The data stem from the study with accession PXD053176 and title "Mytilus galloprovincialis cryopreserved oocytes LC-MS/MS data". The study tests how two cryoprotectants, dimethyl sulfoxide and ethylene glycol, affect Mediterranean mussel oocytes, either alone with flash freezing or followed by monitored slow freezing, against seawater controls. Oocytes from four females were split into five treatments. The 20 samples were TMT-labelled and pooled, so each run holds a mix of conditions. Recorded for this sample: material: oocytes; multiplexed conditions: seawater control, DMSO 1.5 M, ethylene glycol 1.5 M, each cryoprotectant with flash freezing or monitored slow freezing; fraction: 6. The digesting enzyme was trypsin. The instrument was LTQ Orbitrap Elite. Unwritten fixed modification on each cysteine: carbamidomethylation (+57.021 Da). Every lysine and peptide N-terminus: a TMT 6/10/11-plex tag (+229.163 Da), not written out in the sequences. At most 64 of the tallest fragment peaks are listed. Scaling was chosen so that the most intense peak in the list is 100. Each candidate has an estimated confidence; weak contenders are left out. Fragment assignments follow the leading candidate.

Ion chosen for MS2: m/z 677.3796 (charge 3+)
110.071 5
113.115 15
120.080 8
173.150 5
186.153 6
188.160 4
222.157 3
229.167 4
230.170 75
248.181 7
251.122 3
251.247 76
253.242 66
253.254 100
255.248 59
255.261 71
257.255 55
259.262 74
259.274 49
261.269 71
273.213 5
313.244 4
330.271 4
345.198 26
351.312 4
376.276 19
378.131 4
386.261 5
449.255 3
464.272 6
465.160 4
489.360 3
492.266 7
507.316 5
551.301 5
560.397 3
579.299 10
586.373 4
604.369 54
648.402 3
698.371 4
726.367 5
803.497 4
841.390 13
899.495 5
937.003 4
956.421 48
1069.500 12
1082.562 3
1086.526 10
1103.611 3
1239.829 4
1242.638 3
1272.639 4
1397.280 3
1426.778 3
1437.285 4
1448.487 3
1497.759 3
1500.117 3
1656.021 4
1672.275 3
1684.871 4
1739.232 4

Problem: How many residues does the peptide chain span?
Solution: 11 residues long.

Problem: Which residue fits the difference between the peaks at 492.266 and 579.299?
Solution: Between the peaks lies a gap of 87.033, matching serine (S), for which the residue mass is 87.032.

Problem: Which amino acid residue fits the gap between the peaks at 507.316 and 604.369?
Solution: The two peaks differ by 97.053; this matches proline (P), residue mass 97.053.

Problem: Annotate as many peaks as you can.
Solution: 376.276: y1+ +K | 507.316: y2+ +M | 604.369: y3+ +P | 345.198: b1+ +D | 492.266: b2+ +F | 579.299: b3+ +S | 726.367: b4+ +F | 841.390: b5+ +D | 956.421: b6+ +D | 1069.500: b7+ +L | 586.373: y6-H2O++ | 464.272: a2+ | 551.301: a3+ | 698.371: a4+ | 378.131: internal FDD | 465.160: internal SFDD | 120.080: immonium F | 230.170: tag ion

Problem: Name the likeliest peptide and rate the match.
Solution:
1. DFSFDDLKPMK (prob. 99%)

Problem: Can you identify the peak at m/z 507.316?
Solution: m/z: 507.316 | Ion: y2+ | Description: the last 2 residues (MK), charge 1+

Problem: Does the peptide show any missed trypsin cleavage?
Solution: None were missed.

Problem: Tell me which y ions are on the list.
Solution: y1, y2 and y3.